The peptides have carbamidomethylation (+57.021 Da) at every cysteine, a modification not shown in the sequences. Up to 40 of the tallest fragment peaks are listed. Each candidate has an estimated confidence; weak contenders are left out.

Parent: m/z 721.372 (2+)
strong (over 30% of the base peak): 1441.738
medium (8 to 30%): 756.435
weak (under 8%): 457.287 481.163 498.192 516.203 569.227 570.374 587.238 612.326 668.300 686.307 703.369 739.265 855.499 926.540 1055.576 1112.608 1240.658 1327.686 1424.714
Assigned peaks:
mz,ion
457.287,y4
570.374,y5
756.435,y7
855.499,y8
926.540,y9
1055.576,y10
1112.608,y11
1240.658,y12
1327.686,y13
516.203,b6
587.238,b7
686.307,b8
612.326,y12-NH3^2+
498.192,b6-H2O
569.227,b7-H2O
668.300,b8-H2O
1441.738,precursor
Top hit: GGSQGEAVGELPRGK (secure, 99%)
Share of listed intensity explained: 94% | Bonds covered: 9 of 14 | Source protein: 2',3'-cyclic-nucleotide 3'-phosphodiesterase (Cnp, P16330) | Residues: 356-370 | Neutral mass: 1440.729 Da | Residues the ladder does not order: G9-E10, P12-K15

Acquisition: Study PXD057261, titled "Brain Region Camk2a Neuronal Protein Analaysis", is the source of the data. The sample was obtained from Mus musculus. Protease for the digest: trypsin. Which instrument? timsTOF Pro.